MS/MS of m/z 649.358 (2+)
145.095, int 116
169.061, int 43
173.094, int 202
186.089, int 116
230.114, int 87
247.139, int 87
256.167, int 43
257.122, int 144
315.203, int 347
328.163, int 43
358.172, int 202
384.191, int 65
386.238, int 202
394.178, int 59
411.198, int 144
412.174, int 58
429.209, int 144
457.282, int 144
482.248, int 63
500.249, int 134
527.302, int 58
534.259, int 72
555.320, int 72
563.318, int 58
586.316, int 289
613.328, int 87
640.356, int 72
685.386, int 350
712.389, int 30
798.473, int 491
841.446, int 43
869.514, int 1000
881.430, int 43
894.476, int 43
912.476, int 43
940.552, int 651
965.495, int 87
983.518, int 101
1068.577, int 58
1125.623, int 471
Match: TAGQAALVEAAPAK
Chance of being right: 99%
PTMs: none
Calculated monoisotopic mass: 1296.7038 Da
Bonds covered: 10 of 13
Neutral mass: 1296.701 Da
Fragment annotation:
315.20  y3
386.24  y4
457.28  y5
586.32  y6
685.39  y7
798.47  y8
869.51  y9
940.55  y10
1125.62  y12
563.32  y12²⁺
173.09  b2
230.11  b3
358.17  b4
429.21  b5
500.25  b6
613.33  b7
712.39  b8
841.45  b9
912.48  b10
983.52  b11
411.20  b5-H2O
894.48  b10-H2O
965.50  b11-H2O
145.10  a2
640.36  precursor-H2O²⁺
186.09  internal-GQ
256.17  internal-AAL
328.16  internal-AGQA

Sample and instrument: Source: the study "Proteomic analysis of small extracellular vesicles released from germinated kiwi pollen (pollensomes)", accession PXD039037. The biological source of the sample is Actinidia chinensis. The sample: material: extracellular vesicles from pollen; treatment: germinated pollen; medium: germination medium (10% sucrose, boric acid, calcium nitrate). Digestion enzyme: trypsin. Recorded on TripleTOF 6600.